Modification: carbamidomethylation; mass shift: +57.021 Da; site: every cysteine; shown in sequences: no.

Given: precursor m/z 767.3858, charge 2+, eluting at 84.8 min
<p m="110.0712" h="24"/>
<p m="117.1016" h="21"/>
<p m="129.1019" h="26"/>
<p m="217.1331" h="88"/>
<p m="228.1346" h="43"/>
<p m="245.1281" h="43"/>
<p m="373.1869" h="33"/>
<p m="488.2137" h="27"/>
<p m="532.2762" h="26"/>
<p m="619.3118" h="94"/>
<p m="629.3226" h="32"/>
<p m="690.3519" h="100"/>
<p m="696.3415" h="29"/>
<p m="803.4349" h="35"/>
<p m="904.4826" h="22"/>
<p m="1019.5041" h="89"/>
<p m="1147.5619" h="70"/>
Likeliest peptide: AAPFQDTLASGTQAR (99%)
Calculated mass: 1532.7583 Da
Intensity explained: 82%
Cleavages seen: 8 of 14
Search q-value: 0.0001
Protein: Nucleolar GTP-binding protein 2 (ngp-1, Q9XXN4)
Protein's organism: Caenorhabditis elegans
Measured neutral mass: 1532.757 Da
Peak assignments:
- 217.1331: internal PF-CO
- 245.1281: internal PF
- 373.1869: internal PFQ
- 488.2137: internal PFQD
- 532.2762: y5
- 619.3118: y6
- 690.3519: y7
- 696.3415: y13²⁺
- 803.4349: y8
- 904.4826: y9
- 1019.5041: y10
- 1147.5619: y11

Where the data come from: Biological source: Caenorhabditis elegans. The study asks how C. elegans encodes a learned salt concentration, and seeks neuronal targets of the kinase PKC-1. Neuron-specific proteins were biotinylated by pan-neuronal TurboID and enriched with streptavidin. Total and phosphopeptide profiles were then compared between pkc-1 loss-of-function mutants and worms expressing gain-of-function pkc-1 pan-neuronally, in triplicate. Conditions of this sample: material: whole animals, neuronal proteins labelled by TurboID; genotype: pkc-1(nj3) loss of function; pan-neuronal TurboID; time: young adult; extract: streptavidin-enriched proteins, total peptides. Digestion enzyme: trypsin. Instrument: Q Exactive HF, HCD.